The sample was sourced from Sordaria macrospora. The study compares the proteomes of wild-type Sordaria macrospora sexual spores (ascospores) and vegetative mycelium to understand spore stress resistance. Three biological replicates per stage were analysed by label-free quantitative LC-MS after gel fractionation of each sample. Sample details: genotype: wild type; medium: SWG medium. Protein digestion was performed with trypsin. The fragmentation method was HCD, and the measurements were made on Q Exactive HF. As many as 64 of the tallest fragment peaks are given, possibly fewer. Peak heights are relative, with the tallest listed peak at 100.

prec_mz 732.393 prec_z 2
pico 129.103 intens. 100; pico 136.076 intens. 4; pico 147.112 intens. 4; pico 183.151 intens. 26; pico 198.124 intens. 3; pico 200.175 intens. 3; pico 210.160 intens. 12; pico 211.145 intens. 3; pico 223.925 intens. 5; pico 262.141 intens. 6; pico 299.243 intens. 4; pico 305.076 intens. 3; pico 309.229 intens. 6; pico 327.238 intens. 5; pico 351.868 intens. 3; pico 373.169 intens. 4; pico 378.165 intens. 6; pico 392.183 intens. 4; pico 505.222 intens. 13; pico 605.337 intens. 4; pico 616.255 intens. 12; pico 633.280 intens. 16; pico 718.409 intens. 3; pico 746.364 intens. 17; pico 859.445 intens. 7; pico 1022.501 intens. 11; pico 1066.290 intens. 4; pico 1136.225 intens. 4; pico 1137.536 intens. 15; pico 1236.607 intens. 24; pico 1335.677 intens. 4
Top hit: KVVDYLIQNEDK
Confidence: almost certain
Elemental formula: C65H106N16O22
Theoretical neutral mass: 1462.7668 Da
Share of listed intensity explained: 86%
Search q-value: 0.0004
Source protein: NmrA-like domain-containing protein (SMACR_07474, A0A8S8ZJ84)
Taxon: Sordaria macrospora
Order not shown by the fragments: N9-E10
Assignments: 147.112 -> y_1 +K; 262.141 -> y_2 +D; 505.222 -> y_4 +NE; 633.280 -> y_5 +Q; 746.364 -> y_6 +I; 859.445 -> y_7 +L; 1022.501 -> y_8 +Y; 1137.536 -> y_9 +D; 1236.607 -> y_10 +V; 1335.677 -> y_11 +V; 327.238 -> b_3 +KVV; 605.337 -> b_5 +DY; 718.409 -> b_6 +L; 129.103 -> y_1-H2O; 373.169 -> y_3-H2O; 616.255 -> y_5-NH3; 210.160 -> b_2-H2O; 211.145 -> b_2-NH3; 309.229 -> b_3-H2O; 200.175 -> a_2; 299.243 -> a_3; 378.165 -> internal-VDY; 392.183 -> internal-DYL; 136.076 -> immonium Y